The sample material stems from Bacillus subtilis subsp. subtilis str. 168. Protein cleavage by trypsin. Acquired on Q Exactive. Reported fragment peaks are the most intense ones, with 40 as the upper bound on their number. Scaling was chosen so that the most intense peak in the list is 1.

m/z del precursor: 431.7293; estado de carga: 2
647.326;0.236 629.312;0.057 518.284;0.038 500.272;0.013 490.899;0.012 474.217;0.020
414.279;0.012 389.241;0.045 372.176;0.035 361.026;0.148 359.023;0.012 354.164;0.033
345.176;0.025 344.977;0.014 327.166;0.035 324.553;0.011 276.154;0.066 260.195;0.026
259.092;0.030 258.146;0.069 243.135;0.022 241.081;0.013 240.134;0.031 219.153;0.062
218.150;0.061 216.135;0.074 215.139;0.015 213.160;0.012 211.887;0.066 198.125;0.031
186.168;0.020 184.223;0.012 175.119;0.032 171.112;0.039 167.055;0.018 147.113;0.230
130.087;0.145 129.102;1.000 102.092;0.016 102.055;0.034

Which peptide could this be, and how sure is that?
SKEELEK
Confidence: confident

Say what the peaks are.
y1 (147.113); y2 (276.154); y3 (389.241); y4 (518.284); y5 (647.326); b2 (216.135); b3 (345.176); b4 (474.217); y1-H2O (129.102); y1-NH3 (130.087); y2-H2O (258.146); y4-H2O (500.272); y5-H2O (629.312); b2-H2O (198.125); b3-H2O (327.166); internal EEL-H2O (354.164); internal EEL (372.176); E immonium (102.055)

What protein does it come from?
Flagellar protein FliL (fliL, P23452), residues 76 to 82 (other genes whose proteins hold it: 1).

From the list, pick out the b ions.
b2, b3 and b4.